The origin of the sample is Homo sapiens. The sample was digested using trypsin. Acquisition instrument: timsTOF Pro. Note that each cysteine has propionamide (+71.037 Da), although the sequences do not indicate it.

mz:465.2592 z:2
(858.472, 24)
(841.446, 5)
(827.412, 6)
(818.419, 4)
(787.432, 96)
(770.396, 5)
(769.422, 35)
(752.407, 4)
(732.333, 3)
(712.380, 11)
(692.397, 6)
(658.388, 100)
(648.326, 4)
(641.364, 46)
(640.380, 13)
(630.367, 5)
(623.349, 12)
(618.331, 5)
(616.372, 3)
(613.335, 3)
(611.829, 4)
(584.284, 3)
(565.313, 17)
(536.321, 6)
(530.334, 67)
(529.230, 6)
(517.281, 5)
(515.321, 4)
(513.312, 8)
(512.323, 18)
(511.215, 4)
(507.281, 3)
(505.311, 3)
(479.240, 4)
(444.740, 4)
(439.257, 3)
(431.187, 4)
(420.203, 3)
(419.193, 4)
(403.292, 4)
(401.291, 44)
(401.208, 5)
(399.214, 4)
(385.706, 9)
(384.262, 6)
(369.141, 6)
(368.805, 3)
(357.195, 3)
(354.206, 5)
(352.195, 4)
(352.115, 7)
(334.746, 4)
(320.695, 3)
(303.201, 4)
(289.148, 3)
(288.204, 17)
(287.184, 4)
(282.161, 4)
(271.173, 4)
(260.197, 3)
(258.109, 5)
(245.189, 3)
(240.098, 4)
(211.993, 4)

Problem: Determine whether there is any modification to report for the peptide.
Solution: No, nothing to report.

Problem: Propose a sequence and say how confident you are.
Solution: AAEQELIR - 99%

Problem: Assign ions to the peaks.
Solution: y2 at 288.204; y3 at 401.291; y4 at 530.334; y5 at 658.388; y6 at 787.432; y7 at 858.472; b5 at 529.230; y2-NH3 at 271.173; y3-NH3 at 384.262; y4-H2O at 512.323; y4-NH3 at 513.312; y5-H2O at 640.380; y5-NH3 at 641.364; y5-H2O^2+ at 320.695; y6-H2O at 769.422; y6-NH3 at 770.396; y6-NH3^2+ at 385.706; y7-NH3 at 841.446; b5-H2O at 511.215; int. EQ-H2O at 240.098; int. EQ at 258.109